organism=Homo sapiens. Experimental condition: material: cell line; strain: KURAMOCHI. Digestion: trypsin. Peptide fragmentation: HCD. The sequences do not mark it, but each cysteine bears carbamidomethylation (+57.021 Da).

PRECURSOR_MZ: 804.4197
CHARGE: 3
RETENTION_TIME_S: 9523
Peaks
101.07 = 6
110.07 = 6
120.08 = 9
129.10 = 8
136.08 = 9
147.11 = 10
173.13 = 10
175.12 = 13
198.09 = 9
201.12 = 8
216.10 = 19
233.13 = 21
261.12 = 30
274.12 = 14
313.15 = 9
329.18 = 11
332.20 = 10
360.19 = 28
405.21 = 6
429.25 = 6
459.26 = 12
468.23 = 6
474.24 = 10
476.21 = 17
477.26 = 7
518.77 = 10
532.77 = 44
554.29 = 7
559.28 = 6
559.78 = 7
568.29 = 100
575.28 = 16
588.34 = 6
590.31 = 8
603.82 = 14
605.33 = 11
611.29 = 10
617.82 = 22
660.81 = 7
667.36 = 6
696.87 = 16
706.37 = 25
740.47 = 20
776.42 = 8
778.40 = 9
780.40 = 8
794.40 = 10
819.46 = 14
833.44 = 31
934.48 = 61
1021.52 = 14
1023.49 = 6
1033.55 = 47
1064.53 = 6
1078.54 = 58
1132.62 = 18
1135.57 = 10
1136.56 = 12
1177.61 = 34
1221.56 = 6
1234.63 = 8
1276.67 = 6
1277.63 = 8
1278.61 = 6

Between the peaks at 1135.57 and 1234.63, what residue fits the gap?
The gap amounts to 99.06; the matching residue is valine (V) at residue mass 99.07.

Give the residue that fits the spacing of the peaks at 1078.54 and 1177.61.
The two peaks differ by 99.07; this matches valine (V), residue mass 99.07.

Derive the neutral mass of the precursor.
Neutral mass = 3 × (m/z − 1.00728) = 2410.237 Da.

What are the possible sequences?
#1 SIFHGHVTGQAVVGSDITSITER (prob. 99%)

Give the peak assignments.
y1 175.12
y3 405.21
y5 605.33
y6 706.37
y7 819.46
y8 934.48
y9 1021.52
y10 1078.54
y11 1177.61
y12 1276.67
b2 201.12
b7 778.40
b10 1064.53
b10++ 532.77
b11 1135.57
b11++ 568.29
b12 1234.63
b12++ 617.82
b13++ 667.36
b11-H2O++ 559.28
b11-NH3++ 559.78
a2 173.13
immonium Q 101.07
immonium H 110.07
immonium F 120.08

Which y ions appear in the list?
y1, y3, y5, y6, y7, y8, y9, y10, y11 and y12.

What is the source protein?
Interferon-induced protein 44-like (IFI44L, Q53G44), residues 219 to 241.

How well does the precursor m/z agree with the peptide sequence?
The theoretical value, m/z 804.4153, yields a relative error of +5.5 ppm.

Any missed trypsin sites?
No missed sites.